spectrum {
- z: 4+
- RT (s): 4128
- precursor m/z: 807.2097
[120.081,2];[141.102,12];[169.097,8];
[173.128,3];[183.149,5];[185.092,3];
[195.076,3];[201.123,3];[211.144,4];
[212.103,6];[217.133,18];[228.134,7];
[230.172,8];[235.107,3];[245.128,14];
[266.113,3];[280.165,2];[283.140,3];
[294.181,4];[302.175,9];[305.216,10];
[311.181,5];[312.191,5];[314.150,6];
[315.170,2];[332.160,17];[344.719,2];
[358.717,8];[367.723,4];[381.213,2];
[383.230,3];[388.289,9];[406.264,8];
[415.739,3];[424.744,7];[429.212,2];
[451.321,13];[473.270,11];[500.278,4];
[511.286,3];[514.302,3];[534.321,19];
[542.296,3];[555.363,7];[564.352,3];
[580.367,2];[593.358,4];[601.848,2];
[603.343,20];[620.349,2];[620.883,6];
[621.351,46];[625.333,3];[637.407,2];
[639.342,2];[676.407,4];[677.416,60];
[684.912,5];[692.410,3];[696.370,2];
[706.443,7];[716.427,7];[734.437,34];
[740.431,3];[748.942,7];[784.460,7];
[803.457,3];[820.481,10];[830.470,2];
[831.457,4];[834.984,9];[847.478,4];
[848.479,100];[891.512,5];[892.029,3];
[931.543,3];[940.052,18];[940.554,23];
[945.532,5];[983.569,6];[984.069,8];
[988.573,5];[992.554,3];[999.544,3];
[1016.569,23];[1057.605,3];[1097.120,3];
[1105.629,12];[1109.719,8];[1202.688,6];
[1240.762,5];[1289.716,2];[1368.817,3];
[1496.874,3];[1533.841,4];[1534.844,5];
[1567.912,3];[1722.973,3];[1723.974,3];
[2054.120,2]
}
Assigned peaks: b5 = 848.479, y3 = 677.416, b3 = 621.351, b4 = 734.437, b7 = 1016.569, y11(2+) isotope = 940.554, b3-H2O = 603.343, b2 = 534.321, int(PF-CO) = 217.133, y11(2+) = 940.052, int(PFS) = 332.160, int(PF) = 245.128, y1 = 451.321, y14(2+) = 1105.629, int(PA-CO) = 141.102, a5 = 820.481, intact tag = 305.216, y9(2+) = 834.984, b1 = 406.264, y12(2+) isotope = 984.069, y4 = 1109.719, int(PA) = 169.097, y8(2+) = 784.460, int(LN) = 228.134, b4-H2O = 716.427, y4(2+) = 555.363, a4 = 706.443, y7(2+) = 748.942, y5(2+) = 620.883, y12(2+) = 983.569, int(NP) = 212.103, int(PFS-H2O) = 314.150, int(PL-CO) = 183.149, b6 = 945.532, y5 = 1240.762, y6(2+) = 684.912, a7 = 988.573, int(PLT) = 312.191, int(PL) = 211.144, a3 = 593.358, int(PLT-H2O) = 294.181, y11-NH3(2+) = 931.543, int(QMK[TMTpro]) = 692.410, y7 = 1496.874, y6 = 1368.817, int(SL-CO) = 173.128, y7-NH3(2+) = 740.431, b7-NH3 = 999.544, int(SP) = 185.092, int(MK[TMTpro]) = 564.352, y8 = 1567.912, int(PFSPL) = 542.296, y14-NH3(2+) = 1097.120, int(SL) = 201.123, int(PLTAQ) = 511.286, int(PLTA) = 383.230, int(NPA) = 283.140, int(FS) = 235.107, y2 = 580.367, b5-H2O = 830.470, imm(F) = 120.081, int(PFSP) = 429.212, int(PLTAQQ) = 639.342
Peptide call: [TMTpro]-TQSLNPAPFSPLTAQQMK[TMTpro]PEK[TMTpro]
Probability: 99%
Molecular formula: C126[13C]21H240N30[15N]6O41S
Theoretical neutral mass: 3224.8049 Da
Matched intensity: 81%
Bond coverage: 18 of 20
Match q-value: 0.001
Protein: Afadin (AFDN, P55196)
Species: Homo sapiens
Order not fixed by the main ion series: P8-F9, P11-L12

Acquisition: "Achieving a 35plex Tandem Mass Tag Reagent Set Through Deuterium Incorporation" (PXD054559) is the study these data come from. The material is from Homo sapiens. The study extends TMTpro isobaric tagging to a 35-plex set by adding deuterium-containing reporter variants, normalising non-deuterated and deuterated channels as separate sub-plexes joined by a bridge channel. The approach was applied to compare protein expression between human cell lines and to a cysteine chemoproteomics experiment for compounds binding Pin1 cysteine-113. Recorded for this sample: material: cells. Protease: trypsin. Fragmented using HCD.